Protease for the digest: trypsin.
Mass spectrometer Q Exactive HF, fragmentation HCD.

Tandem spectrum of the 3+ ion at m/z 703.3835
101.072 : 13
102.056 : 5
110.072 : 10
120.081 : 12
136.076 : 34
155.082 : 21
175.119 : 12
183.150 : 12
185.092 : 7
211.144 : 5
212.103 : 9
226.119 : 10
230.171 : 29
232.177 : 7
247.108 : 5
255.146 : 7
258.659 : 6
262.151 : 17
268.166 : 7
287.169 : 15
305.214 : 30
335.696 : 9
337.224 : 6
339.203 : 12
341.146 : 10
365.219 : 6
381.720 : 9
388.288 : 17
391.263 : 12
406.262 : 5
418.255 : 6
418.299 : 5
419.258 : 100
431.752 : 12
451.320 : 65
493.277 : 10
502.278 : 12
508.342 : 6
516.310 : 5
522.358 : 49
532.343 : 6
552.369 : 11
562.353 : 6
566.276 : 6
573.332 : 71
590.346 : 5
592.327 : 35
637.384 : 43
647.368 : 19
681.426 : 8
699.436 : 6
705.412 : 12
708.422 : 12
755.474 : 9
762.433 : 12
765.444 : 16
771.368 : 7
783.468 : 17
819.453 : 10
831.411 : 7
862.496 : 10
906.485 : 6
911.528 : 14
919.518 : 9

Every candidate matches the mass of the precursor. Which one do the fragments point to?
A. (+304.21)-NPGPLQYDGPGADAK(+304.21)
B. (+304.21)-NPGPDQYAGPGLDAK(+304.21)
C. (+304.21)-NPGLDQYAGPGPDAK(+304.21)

A, namely (+304.21)-NPGPLQYDGPGADAK(+304.21).

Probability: 99%
Annotated peaks: b1 (419.26) | b3 (573.33) | y1 (451.32) | y2 (522.36) | y3 (637.38) | Imm-Y (136.08) | cleaved tag (305.21) | int(PG) (155.08) | b5 (783.47) | y5 (765.44) | b6 (911.53) | Imm-Q (101.07) | y6++ (431.75) | y4 (708.42) | int(PLQ) (339.20) | int(PL-CO) (183.15) | a1 (391.26) | int(PGAD) (341.15) | int(PGA) (226.12) | int(PGPLQ) (493.28) | y6 (862.50) | y7 (919.52) | a5 (755.47) | int(GPG) (212.10) | int(GPL) (268.17) | int(PGPL) (365.22) | int(PL) (211.14) | b2 (516.31)
Probably co-isolated: (+304.21)-TADLGGSSTTTDFTK(+304.21) (3+), giving y2 (552.37) | b3 (592.33) | y3 (699.44) | b4 (705.41) | b5 (762.43) | b6 (819.45) | b7 (906.49)